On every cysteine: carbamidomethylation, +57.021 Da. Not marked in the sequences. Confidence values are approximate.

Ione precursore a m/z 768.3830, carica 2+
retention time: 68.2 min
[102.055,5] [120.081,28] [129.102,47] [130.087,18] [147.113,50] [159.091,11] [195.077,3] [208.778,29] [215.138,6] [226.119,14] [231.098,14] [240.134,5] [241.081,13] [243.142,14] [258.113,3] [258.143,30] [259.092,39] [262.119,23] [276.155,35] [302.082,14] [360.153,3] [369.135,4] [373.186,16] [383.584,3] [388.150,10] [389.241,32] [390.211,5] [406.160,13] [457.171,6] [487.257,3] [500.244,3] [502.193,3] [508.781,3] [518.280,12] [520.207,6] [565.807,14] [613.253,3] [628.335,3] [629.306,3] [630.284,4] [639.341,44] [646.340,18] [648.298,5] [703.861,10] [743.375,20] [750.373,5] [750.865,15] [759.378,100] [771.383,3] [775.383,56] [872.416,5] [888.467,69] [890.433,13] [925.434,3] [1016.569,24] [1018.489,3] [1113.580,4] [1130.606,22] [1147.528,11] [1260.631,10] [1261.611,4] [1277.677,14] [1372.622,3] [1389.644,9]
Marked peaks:
m/z 147.113: y1 +K
m/z 276.155: y2 +E
m/z 389.241: y3 +L
m/z 518.280: y4 +E
m/z 646.340: y5 +Q
m/z 775.383: y6 +E
m/z 888.467: y7 +I
m/z 1016.569: y8 +K
m/z 508.781: y8(2+)
m/z 1130.606: y9 +N
m/z 565.807: y9(2+)
m/z 1277.677: y10 +F
m/z 639.341: y10(2+)
m/z 703.861: y11(2+) +E
m/z 259.092: b2 +EE
m/z 406.160: b3 +F
m/z 520.207: b4 +N
m/z 648.298: b5 +K
m/z 890.433: b7 +IE
m/z 1018.489: b8 +Q
m/z 1147.528: b9 +E
m/z 1389.644: b11 +LE
m/z 129.102: y1-H2O
m/z 130.087: y1-NH3
m/z 258.143: y2-H2O
m/z 628.335: y5-H2O
m/z 629.306: y5-NH3
m/z 1113.580: y9-NH3
m/z 241.081: b2-H2O
m/z 388.150: b3-H2O
m/z 502.193: b4-H2O
m/z 630.284: b5-H2O
m/z 743.375: b6-H2O
m/z 872.416: b7-H2O
m/z 1372.622: b11-NH3
m/z 102.055: a1
m/z 231.098: a2
m/z 759.378: prec-H2O(2+)
m/z 262.119: FN internal
m/z 390.211: FNK internal
m/z 120.081: imm. F
Plausible peptides:
1) EEFNKIEQELEK | 0.99
Mods: none | Molecular formula: C67H106N16O25 | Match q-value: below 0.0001 | Precursor neutral mass: 1534.751 Da

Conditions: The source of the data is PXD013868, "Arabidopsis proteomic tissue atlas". The sample was prepared from Arabidopsis thaliana. Recorded for this sample: strain: Columbia-0; genotype: wild type. Digest: trypsin. Instrument: Q Exactive HF, HCD.